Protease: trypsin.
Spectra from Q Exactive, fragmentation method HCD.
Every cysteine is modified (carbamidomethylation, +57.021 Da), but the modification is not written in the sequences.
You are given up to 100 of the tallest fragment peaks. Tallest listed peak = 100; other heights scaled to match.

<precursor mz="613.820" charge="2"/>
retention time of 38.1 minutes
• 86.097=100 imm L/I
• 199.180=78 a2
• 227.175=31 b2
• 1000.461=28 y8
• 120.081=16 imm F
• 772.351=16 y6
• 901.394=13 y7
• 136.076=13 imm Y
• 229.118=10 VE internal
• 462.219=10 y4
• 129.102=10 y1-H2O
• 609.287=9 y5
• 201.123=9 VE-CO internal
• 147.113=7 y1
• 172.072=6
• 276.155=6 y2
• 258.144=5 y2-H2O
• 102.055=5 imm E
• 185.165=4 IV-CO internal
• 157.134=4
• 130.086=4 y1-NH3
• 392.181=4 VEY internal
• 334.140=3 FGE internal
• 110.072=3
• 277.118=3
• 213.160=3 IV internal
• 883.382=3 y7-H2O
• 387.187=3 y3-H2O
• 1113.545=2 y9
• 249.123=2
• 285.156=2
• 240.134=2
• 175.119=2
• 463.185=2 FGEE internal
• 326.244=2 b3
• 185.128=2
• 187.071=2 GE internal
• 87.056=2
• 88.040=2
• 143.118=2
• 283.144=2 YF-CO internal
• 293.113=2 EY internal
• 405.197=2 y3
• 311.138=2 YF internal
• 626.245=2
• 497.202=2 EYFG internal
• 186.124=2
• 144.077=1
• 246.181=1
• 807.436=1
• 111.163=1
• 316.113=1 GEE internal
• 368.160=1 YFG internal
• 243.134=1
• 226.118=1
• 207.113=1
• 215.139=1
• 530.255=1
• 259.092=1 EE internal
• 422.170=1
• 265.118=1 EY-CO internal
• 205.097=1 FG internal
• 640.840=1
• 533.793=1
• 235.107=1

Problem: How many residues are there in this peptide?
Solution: Peptide length = 10 residues.

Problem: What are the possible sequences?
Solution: LIVEYFGEEK, probability 99%

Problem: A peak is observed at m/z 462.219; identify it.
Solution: Ion y4 is the peak at m/z 462.219: the last 4 residues (GEEK), charge 1+.